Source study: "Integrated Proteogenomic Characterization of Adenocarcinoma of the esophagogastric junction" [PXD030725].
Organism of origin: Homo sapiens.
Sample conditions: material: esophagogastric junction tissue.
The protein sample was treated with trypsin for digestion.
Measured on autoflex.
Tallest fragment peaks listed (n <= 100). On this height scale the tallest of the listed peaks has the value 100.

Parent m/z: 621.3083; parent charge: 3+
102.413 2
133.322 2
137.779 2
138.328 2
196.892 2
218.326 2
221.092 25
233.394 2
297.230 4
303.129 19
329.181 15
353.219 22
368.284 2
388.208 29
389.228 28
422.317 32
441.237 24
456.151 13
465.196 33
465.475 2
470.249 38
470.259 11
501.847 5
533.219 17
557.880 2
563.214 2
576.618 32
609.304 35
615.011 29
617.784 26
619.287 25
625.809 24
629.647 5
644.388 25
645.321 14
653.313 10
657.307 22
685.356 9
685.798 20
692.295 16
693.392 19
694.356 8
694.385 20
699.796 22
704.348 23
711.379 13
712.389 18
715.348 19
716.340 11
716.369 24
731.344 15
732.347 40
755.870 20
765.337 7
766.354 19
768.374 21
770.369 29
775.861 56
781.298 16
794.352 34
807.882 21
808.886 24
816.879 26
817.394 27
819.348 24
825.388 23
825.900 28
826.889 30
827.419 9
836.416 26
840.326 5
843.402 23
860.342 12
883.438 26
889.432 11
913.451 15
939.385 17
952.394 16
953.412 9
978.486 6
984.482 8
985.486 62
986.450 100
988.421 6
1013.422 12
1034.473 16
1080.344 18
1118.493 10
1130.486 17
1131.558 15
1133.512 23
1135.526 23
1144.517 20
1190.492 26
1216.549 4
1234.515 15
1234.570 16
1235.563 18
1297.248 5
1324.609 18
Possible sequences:
- VITSGGITFC(cam)DQLWHK, probability 90%
Chemical formula: C84H128N22O24S | Theoretical neutral mass: 1860.9193 Da | Error: -8.7 ppm | Matched intensity: 16% | Protein: Four and a half LIM domains protein 5 (FHL5, Q5TD97) | Position in protein: 169-184 | Taxon: Homo sapiens | Neutral mass: 1860.903 Da
What each peak is:
470.249,y3
986.450,y7
1133.512,y8
1234.570,y9
617.784,y9^2+
731.344,y12^2+
825.388,y14^2+
694.356,y5-17
1216.549,y9-18
766.354,y13-17^2+
816.879,y14-17^2+